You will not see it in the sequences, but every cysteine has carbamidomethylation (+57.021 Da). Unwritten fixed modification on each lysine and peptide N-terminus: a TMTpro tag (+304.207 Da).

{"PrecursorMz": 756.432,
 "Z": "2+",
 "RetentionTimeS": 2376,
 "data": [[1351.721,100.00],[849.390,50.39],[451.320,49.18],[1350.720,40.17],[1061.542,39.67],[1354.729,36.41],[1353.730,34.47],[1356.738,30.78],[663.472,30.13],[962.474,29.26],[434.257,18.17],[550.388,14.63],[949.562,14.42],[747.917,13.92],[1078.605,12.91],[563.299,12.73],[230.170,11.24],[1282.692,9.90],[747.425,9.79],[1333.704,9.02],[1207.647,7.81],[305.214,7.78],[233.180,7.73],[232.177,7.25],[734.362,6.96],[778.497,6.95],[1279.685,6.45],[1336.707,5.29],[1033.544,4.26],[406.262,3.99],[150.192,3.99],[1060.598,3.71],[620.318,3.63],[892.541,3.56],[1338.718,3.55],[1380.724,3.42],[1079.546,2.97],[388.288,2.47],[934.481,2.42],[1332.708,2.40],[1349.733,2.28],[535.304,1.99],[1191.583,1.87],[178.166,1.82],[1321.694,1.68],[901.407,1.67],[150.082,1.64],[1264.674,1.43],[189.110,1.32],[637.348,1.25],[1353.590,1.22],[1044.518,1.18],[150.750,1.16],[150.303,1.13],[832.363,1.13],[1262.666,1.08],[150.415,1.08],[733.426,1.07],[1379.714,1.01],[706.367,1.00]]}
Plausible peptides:
* EEGNDLVK (high, 99%)
Chemical formula: C53[13C]14H112N12[15N]4O22
Backbone bonds with an ion: 7 of 7
Protein match: Mitochondrial import receptor subunit TOM34 (Tomm34, Q9CYG7)
Protein positions: 198-205
Organism: Mus musculus
Order taken from the database: none
Fragment ions: 849.390 b5 | 451.320 y1 | 1061.542 b7 | 663.472 y3 | 962.474 b6 | 434.257 b1 | 550.388 y2 | 949.562 y6 | 747.917 precursor-NH3²⁺ | 1078.605 y7 | 563.299 b2 | 747.425 precursor-H2O²⁺ | 305.214 intact tag | 734.362 b4 | 778.497 y4 | 1033.544 a7 | 406.262 a1 | 1060.598 y7-H2O | 620.318 b3 | 892.541 y5 | 934.481 a6 | 535.304 a2 | 1044.518 b7-NH3 | 832.363 b5-NH3 | 706.367 a4

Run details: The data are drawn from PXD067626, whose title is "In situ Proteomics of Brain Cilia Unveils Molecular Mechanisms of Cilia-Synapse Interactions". The analysed material came from Mus musculus. The sample: extract: streptavidin-enriched biotinylated proteins; fraction: fraction 1. Digested with trypsin. Precursors were fragmented using HCD.